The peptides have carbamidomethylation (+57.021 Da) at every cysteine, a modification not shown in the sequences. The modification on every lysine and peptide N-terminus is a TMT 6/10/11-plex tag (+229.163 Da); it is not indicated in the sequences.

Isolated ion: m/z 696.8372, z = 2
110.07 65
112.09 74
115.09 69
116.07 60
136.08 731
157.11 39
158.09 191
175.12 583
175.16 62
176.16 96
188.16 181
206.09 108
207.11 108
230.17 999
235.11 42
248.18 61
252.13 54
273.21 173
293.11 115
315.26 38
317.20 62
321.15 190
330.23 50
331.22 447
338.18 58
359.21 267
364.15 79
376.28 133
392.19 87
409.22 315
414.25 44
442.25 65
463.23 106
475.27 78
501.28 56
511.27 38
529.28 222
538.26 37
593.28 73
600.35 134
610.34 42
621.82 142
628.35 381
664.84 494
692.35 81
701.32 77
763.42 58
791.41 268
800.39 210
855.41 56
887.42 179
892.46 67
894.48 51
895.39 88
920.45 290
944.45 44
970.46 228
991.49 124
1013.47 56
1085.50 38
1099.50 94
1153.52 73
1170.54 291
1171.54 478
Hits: {"EM(+15.99)SVYEAYR": "near certain, 99%"}
Elemental formula: C58[13C]4H94N13[15N]O20S; Monoisotopic mass: 1391.6594 Da; Protein: Plectin (PLEC, Q15149); Residues: 4288-4296; Taxon: Homo sapiens; Neutral mass: 1391.660 Da; Order not shown by the fragments: none
Fragment annotation:
ion	m/z
intact tag	230.17
imm(Y)	136.08
y1	175.12
precursor-CH4SO++	664.84
a1	331.22
b4-CH4SO	628.35
y3	409.22
b6-CH4SO	920.45
b5-CH4SO	791.41
b1	359.21
y8-CH4SO	970.46
b3-CH4SO	529.28
y6	800.39
y1-NH3	158.09
y2-NH3	321.15
y7	887.42
b7-CH4SO	991.49
y3-NH3	392.19
b4	692.35
int. YEA	364.15
y5	701.32
imm(R-NH3)	112.09
b3	593.28
b2-CH4SO	442.25
y2	338.18
b5	855.41
y1-H2O	157.11
y4	538.26

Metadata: Species: Homo sapiens. Recorded for this sample: strain: KKU-213; material: biliary tract cancer cells; extract: whole proteome. Digestion of the proteins employed trypsin. The mass spectrometer used for acquisition was Q Exactive.